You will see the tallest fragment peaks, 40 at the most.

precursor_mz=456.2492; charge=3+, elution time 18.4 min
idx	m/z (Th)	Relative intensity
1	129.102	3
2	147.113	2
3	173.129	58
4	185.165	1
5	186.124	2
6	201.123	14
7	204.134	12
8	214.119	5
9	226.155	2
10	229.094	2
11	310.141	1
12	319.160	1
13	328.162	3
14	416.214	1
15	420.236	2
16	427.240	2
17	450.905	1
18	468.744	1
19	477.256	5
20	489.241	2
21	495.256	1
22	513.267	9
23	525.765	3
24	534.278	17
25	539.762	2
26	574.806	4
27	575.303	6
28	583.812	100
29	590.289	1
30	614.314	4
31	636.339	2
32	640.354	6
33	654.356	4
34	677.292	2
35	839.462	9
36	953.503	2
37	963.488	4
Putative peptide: SLVNNPKTPPDGK
Conf.: 99%
Mods: none
Molecular formula: C59H99N17O20
Calculated monoisotopic mass: 1365.7252 Da
Bonds covered: 11 of 12
Order taken from the database: P6-K7
What each peak is: {"y1-H2O+": 129.102, "y1+": 147.113, "a2+": 173.129, "y2-H2O+": 186.124, "b2+": 201.123, "y2+": 204.134, "internal VN": 214.119, "internal PK": 226.155, "internal NN": 229.094, "internal PPD": 310.141, "y3+": 319.160, "internal VNN": 328.162, "y4+": 416.214, "y8++": 420.236, "y12+++": 427.240, "y9-NH3++": 468.744, "y9++": 477.256, "y5-H2O+": 495.256, "y5+": 513.267, "y10-NH3++": 525.765, "y10++": 534.278, "y11-H2O++": 574.806, "y11-NH3++": 575.303, "y11++": 583.812, "y6+": 614.314, "internal PKTPPD": 636.339, "y12++": 640.354, "y8+": 839.462, "y9+": 953.503}

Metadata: Sample details: run type: standard. Fragmentation was carried out by HCD. Source: synthetic peptides.